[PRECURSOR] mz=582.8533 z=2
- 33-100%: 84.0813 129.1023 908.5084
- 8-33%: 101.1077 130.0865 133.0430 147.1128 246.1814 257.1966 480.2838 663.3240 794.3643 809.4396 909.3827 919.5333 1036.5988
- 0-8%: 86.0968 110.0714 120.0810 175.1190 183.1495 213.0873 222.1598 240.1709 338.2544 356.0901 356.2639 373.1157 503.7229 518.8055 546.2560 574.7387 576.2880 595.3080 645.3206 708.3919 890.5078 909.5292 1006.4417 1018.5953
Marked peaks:
mz,ion
84.0813,K-NH3 immonium
86.0968,L/I immonium
101.1077,a1
120.0810,F immonium
129.1023,y1-H2O
130.0865,y1-NH3
147.1128,y1
240.1709,b2-NH3
246.1814,y2
257.1966,b2
338.2544,b3-H2O
356.2639,b3
480.2838,y4
518.8055,y9++
595.3080,y5
708.3919,y6
809.4396,y7
908.5084,y8
1018.5953,b9
1036.5988,y9
Hits:
#1 KKVTLDSFVK (firm, 99%)
Formula: C54H93N13O15
Calculated monoisotopic mass: 1163.6914 Da
Bonds covered: 8 of 9
Protein match: Uncharacterized protein (DPMN_108189, A0A9D4QKP6)
Residues: 911-920
Taxon: Dreissena polymorpha
Order taken from the database: S7-F8
Likely co-fragmented peptide: C[Carbamidomethyl]PDMSC[Carbamidomethyl]QLR, charge 2, m/z 583.74; its peaks: y1 175.1190, b3 373.1157, y4 576.2880, y5 663.3240, y6 794.3643, y8 1006.4417

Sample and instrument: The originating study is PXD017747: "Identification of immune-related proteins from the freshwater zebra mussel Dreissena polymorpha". Sample origin: Dreissena polymorpha. Enzyme used for proteolysis: trypsin. Measurements were performed with Q Exactive HF as the instrument.